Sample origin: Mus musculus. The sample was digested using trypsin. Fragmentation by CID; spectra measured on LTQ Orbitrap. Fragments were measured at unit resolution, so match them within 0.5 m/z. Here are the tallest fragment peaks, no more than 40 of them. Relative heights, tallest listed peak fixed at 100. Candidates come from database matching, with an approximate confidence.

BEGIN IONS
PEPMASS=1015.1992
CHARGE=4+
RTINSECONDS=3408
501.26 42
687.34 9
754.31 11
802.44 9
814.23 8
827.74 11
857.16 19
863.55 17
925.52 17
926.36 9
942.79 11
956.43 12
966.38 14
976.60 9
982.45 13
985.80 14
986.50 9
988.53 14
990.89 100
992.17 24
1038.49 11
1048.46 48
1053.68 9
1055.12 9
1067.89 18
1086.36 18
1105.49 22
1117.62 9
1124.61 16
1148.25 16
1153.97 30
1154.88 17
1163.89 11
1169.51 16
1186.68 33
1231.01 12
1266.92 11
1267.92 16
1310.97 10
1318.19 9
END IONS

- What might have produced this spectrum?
  VC(cam)GHC(cam)QDS(ph)PFKEEAWALLVDES(ph)PQKALDADPGSLK - 0.99

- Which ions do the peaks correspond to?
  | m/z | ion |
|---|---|
| 501.26 | y5 |
| 687.34 | y7 |
| 802.44 | y8 |
| 986.50 | y10 |
| 925.52 | y17^2 |
| 1038.49 | y19^2 |
| 857.16 | b7 |
| 827.74 | b13^2 |
| 863.55 | b14^2 |
| 956.43 | b15^2 |
| 1048.46 | b17^2 |
| 1086.36 | b27^3 |
| 1124.61 | b28^3 |
| 1186.68 | b30^3 |
| 942.79 | b16-98^2 |
| 1310.97 | b22-98^2 |
| 982.45 | y18^2 or b24^3 |
| 992.17 | b16^2 or b25-98^3 |
| 990.89 | parent-98^4 |

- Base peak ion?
  That's parent-98^4 at m/z 990.89, in other words the whole peptide after loss of phosphoric acid.

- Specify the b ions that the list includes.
  b7, b13, b14, b15, b17, b27, b28 and b30.